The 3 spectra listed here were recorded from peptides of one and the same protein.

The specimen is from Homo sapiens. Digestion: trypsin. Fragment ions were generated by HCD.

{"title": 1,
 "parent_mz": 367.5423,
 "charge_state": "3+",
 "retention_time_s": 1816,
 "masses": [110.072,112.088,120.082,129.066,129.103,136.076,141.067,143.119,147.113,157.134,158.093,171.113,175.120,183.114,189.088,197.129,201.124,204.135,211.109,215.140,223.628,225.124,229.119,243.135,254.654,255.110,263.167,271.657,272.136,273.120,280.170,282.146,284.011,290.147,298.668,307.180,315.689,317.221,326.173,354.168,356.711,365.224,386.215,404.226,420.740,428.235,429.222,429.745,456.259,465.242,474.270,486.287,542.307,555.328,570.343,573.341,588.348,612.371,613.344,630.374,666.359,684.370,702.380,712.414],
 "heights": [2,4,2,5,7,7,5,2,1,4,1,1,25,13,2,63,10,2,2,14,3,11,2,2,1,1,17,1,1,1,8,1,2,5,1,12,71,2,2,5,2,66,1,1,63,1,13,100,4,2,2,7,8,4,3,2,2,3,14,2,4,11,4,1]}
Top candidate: ELEVAIRN[Deamidated]R
Conf.: almost certain, 99%
What each peak is:
175.120 → y1
290.147 → y2
223.628 → y3^2
280.170 → y4^2
630.374 → y5
315.689 → y5^2
365.224 → y6^2
429.745 → y7^2
486.287 → y8^2
243.135 → b2
158.093 → y1-NH3
272.136 → y2-H2O
273.120 → y2-NH3
428.235 → y3-H2O
429.222 → y3-NH3
542.307 → y4-NH3
271.657 → y4-NH3^2
613.344 → y5-NH3
307.180 → y5-NH3^2
712.414 → y6-NH3
356.711 → y6-NH3^2
420.740 → y7-H2O^2
225.124 → b2-H2O
354.168 → b3-H2O
215.140 → a2
143.119 → int VA-CO
171.113 → int VA
201.124 → int EV-CO
211.109 → int EV-H2O
229.119 → int EV
456.259 → int AIRN[Deamidated]
112.088 → immonium R-NH3

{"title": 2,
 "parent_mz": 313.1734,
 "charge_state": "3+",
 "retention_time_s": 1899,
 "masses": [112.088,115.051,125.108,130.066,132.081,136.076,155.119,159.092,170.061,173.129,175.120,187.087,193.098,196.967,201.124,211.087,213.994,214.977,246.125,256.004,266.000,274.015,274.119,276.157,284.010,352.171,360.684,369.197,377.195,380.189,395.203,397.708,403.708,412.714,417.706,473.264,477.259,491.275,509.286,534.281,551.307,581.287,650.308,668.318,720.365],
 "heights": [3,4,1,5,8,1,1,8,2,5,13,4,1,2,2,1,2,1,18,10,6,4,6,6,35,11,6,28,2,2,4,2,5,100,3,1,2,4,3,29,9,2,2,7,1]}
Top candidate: LSWGYRR
Conf.: almost certain, 98%
What each peak is:
175.120 → y1
551.307 → y4
276.157 → y4^2
369.197 → y5^2
412.714 → y6^2
201.124 → b2
477.259 → y3-NH3
534.281 → y4-NH3
720.365 → y5-NH3
360.684 → y5-NH3^2
403.708 → y6-H2O^2
173.129 → a2
246.125 → int SW-CO
274.119 → int SW
377.195 → int GYR
112.088 → immonium R-NH3
136.076 → immonium Y
159.092 → immonium W

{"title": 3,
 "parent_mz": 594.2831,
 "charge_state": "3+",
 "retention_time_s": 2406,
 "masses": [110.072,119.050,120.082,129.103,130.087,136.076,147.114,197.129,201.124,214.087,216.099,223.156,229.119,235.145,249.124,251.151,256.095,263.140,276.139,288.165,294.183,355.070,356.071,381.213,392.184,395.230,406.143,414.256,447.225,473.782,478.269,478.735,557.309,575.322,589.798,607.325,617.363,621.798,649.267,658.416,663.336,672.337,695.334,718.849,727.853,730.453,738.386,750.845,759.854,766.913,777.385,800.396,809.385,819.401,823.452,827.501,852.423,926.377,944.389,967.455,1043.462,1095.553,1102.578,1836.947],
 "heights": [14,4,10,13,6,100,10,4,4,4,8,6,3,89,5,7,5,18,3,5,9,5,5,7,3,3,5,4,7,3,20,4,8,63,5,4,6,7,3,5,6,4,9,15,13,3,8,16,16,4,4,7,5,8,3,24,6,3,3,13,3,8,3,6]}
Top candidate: YVEFM[Oxidation]KDNYPPSFK
Conf.: almost certain, 99%
What each peak is:
147.114 → y1
294.183 → y2
381.213 → y3
478.269 → y4
575.322 → y5
288.165 → y5^2
738.386 → y6
852.423 → y7
967.455 → y8
1095.553 → y9
621.798 → y10^2
695.334 → y11^2
759.854 → y12^2
809.385 → y13^2
263.140 → b2
392.184 → b3
1043.462 → b8
129.103 → y1-H2O
130.087 → y1-NH3
557.309 → y5-H2O
589.798 → y10-CH4SO^2
663.336 → y11-CH4SO^2
727.853 → y12-CH4SO^2
750.845 → y12-H2O^2
777.385 → y13-CH4SO^2
235.145 → a2
201.124 → int VE-CO
229.119 → int VE
276.139 → int M[Oxidation]K
120.082 → immonium F
136.076 → immonium Y

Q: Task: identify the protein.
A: Plasma alpha-L-fucosidase (FUCA2, Q9BTY2).

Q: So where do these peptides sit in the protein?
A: YVEFMKDNYPPSFK (86-99), ELEVAIRNR (164-172), LSWGYRR (300-306).

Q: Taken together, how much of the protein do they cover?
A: Coverage: 30 of 467 residues, 6%.